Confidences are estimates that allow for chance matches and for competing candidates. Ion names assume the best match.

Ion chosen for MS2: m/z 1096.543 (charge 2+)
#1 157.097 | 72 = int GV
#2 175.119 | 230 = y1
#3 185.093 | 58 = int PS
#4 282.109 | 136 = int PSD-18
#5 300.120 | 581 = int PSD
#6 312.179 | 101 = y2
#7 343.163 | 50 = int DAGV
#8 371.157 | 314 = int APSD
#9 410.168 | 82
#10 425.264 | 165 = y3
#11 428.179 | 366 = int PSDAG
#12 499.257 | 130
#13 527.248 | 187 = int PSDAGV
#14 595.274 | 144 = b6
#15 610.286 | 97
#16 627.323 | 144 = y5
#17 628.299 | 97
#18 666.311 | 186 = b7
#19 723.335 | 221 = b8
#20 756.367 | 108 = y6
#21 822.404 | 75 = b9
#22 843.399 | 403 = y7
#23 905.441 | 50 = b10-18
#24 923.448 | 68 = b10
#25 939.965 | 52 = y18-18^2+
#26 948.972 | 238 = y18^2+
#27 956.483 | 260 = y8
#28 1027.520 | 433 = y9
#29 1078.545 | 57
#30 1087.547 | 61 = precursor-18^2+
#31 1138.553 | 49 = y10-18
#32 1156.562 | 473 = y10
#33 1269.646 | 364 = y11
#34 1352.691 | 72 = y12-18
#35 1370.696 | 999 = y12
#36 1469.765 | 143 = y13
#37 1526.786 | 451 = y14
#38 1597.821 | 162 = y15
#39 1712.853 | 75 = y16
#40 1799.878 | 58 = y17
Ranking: {"(-17.03)-QIAPSDAGVTLEALSESDLHR": "99%"}
Modified residues: cyclisation to pyroglutamate on the N-terminus | Monoisotopic mass: 2191.0757 Da | Intensity explained: 94% | Source protein: Homeostasis protein (IHoP, A0A1Q0AL85)

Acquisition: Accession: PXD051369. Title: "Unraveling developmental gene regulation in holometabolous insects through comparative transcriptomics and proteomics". Sampled organism(s): Bombyx mori. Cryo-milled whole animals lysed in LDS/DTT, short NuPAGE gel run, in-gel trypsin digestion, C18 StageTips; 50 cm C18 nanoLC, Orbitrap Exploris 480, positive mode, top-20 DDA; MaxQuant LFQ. Experimental condition: material: whole animal; time: pupa, day 3 post-pupation; stage: pupa. Proteolysis was carried out with trypsin. How were the spectra acquired? On Orbitrap Exploris 480, using HCD.